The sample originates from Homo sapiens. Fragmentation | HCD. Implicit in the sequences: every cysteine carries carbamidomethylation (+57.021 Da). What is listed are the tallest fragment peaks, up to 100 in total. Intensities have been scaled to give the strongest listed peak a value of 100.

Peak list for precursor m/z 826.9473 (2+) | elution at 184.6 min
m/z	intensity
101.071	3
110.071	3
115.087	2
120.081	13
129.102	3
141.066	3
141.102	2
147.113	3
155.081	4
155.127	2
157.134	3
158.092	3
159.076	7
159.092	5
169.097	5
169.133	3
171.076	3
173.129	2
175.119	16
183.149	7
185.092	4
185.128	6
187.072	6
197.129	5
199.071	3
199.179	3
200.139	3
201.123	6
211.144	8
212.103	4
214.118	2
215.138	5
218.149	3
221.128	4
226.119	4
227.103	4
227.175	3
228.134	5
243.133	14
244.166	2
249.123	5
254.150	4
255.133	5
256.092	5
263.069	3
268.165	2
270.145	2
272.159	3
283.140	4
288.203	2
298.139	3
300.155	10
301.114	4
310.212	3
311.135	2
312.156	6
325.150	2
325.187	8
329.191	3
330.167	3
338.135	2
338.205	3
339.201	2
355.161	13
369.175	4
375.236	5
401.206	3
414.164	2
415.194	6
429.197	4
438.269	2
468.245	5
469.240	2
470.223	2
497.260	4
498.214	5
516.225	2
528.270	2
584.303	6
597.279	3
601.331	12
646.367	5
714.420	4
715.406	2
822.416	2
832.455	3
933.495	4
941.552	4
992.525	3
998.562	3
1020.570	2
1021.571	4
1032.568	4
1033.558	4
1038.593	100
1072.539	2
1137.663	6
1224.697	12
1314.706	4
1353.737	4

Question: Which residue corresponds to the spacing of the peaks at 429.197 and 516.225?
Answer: Gap: 87.028 | Match: serine (S) | Residue mass: 87.032

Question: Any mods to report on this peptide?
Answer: The answer is yes: deamidation on N1.

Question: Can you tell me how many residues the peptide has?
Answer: 15 residues long.

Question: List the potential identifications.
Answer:
1. N[Deamidated]ALESVPLNLPESLR | 0.99

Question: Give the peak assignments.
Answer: 157.13 (internal-AL-CO) | 158.09 (y1-NH3) | 159.08 (a2) | 169.13 (internal-VP-CO) | 173.13 (internal-SL-CO) | 175.12 (y1) | 183.15 (internal-PL-CO) | 185.13 (internal-AL) | 187.07 (b2) | 197.13 (internal-VP) | 200.14 (internal-LN-CO) | 201.12 (internal-SL) | 211.14 (internal-PL) | 215.14 (internal-LE-CO) | 227.10 (internal-PE) | 228.13 (internal-LN) | 243.13 (internal-LE) | 272.16 (a3) | 288.20 (y2) | 300.16 (b3) | 310.21 (internal-VPL) | 312.16 (internal-LES-H2O) | 325.19 (internal-PLN) | 330.17 (internal-LES) | 375.24 (y3) | 401.21 (a4) | 429.20 (b4) | 438.27 (internal-PLNL) | 498.21 (b5-H2O) | 516.23 (b5) | 584.30 (y5-NH3) | 601.33 (y5) | 714.42 (y6) | 1021.57 (y9-NH3) | 1038.59 (y9) | 1137.66 (y10) | 1224.70 (y11) | 1353.74 (y12)

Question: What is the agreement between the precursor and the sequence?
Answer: Using the theoretical m/z of 826.9463, one obtains an error of +1.2 ppm.